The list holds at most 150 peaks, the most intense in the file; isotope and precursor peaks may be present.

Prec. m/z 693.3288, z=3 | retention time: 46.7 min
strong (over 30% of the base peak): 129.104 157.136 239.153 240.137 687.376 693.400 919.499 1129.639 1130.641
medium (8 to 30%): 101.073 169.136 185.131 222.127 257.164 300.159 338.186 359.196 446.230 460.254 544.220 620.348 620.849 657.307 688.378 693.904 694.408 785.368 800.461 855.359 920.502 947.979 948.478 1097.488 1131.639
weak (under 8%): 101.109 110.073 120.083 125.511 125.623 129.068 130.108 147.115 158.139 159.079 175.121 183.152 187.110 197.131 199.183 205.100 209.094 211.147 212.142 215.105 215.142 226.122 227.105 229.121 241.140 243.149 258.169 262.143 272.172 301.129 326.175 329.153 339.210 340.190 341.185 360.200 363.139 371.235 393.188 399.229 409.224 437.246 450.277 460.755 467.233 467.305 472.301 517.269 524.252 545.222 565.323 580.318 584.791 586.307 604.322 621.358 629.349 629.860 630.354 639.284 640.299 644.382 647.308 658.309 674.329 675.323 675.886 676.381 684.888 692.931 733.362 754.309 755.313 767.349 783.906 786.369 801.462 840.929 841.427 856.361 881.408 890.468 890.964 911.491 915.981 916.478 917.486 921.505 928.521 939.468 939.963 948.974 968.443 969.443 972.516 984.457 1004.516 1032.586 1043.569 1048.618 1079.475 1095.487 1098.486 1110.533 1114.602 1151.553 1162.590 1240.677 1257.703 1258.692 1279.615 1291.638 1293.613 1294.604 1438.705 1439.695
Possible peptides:
- HYNEIQPVELTDDDFSR (highly likely)
Modified residues: none; Precursor error: +12.4 ppm; Explained intensity: 13%; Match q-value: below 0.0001; Measured neutral mass: 2076.965 Da
Matched peaks:
| m/z | ion |
|---|---|
| 785.368 | b6+ |
| 101.073 | imm. Q |
| 1097.488 | y9+ |
| 544.220 | b4+ |
| 855.359 | y7+ |
| 657.307 | b5+ |
| 786.369 | b6+ 13C |
| 968.443 | y8+ |
| 754.309 | y6+ |
| 639.284 | y5+ |
| 1098.486 | y9+ 13C |
| 1293.613 | y11+ |
| 175.121 | y1+ |
| 329.153 | b5++ |
| 856.361 | y7+ 13C |
| 120.083 | imm. F |
| 409.224 | y3+ |
| 524.252 | y4+ |
| 658.309 | b5+ 13C |
| 393.188 | b6++ |
| 969.443 | y8+ 13C |
| 545.222 | b4+ 13C |
| 1079.475 | y9-H2O+ |
| 301.129 | b2+ |
| 647.308 | y11++ |
| 1110.533 | b9+ |
| 755.313 | y6+ 13C |
| 110.073 | imm. H |
| 767.349 | b6-H2O+ |
Probable co-eluting peptide: AIDVNKFESM[Oxidation]QIGLASPDK, charge 3, m/z 693.70; its peaks: y1+ 147.115, b2+ 185.131, y2+ 262.143, b3+ 300.159, y3+ 359.196, b4+ 399.229, y4+ 446.230, y5+ 517.269, y6+ 630.354, y7+ 687.376, y8+ 800.461, b8+ 917.486, y9+ 928.521, b9+ 1004.516, b10+ 1151.553, y11+ 1162.590, b11+ 1279.615, y12+ 1291.638, y13+ 1438.705

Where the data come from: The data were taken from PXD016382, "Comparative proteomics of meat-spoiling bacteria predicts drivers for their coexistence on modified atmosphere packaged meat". The sample: material: bacterial cells; medium: meat simulation medium; time: exponential growth phase. Protease used: trypsin. Data were collected with HCD fragmentation on Q Exactive HF-X.